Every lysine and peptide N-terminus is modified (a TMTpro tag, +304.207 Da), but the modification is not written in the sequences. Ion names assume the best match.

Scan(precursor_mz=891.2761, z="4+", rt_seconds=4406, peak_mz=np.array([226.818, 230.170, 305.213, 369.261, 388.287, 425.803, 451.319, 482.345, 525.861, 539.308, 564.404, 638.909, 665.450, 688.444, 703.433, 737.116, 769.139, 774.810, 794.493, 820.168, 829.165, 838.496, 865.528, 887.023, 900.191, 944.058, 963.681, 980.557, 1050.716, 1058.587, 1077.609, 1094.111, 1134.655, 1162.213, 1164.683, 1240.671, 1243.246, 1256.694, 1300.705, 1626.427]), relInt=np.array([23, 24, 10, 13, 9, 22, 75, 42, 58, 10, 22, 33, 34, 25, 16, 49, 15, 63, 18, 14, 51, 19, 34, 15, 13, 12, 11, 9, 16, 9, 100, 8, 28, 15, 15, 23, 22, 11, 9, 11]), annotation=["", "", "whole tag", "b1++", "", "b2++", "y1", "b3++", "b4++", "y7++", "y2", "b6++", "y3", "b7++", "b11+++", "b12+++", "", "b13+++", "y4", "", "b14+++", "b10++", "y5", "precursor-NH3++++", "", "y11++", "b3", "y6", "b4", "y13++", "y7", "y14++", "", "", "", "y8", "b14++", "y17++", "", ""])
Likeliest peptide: KLLSPEVANDKTLYPDAETIK
Confidence: near certain
Mods: only the fixed ones
Theoretical neutral mass: 3561.0812 Da
Matched intensity: 83%
Bond coverage: 18 of 20

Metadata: Digestion protease: trypsin. The measurements were made on Orbitrap Fusion Lumos.